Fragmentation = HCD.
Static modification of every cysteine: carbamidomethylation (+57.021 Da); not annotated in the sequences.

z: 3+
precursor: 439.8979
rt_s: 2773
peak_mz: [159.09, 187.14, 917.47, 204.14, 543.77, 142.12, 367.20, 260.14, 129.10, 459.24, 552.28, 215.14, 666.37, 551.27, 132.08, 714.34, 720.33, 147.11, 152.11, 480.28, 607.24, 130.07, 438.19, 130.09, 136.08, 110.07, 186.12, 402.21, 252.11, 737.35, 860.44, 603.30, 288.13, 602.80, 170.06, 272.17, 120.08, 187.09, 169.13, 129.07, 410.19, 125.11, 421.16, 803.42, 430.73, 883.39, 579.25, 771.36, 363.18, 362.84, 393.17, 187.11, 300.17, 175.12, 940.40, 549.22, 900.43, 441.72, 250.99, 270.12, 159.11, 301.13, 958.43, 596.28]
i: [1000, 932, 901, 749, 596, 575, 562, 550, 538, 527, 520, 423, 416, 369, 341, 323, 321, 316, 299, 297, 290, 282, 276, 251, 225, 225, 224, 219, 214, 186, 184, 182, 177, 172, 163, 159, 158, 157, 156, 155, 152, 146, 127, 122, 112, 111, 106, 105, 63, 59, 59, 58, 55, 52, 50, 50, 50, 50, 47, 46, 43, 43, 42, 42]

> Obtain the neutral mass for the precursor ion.
The m/z less the proton mass (1.00728), all multiplied by 3, is 1316.672 Da.

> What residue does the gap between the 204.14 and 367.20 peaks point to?
That is a gap of 163.06, so it matches tyrosine (Y) (residue mass 163.06).

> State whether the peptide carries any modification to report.
None to report.

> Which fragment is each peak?
y1+	147.11
y2+	204.14
y3+	367.20
y4+	480.28
y5+	666.37
y6+	803.42
y6++	402.21
y7+	860.44
y7++	430.73
y8+	917.47
y8++	459.24
y9++	552.28
y10++	602.80
b2+	215.14
y1-H2O+	129.10
y1-NH3+	130.09
y2-H2O+	186.12
y2-NH3+	187.11
y9-NH3++	543.77
a2+	187.14
GGH internal	252.11
TW-CO internal	260.14
TW-H2O internal	270.12
TW internal	288.13
WL internal	300.17
WGG internal	301.13
WGGH internal	438.19
imm. H	110.07
imm. Y	136.08
imm. W	159.09
y10++ iso1	603.30

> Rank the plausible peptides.
- LTWGGHWLYGK (prob. 99%)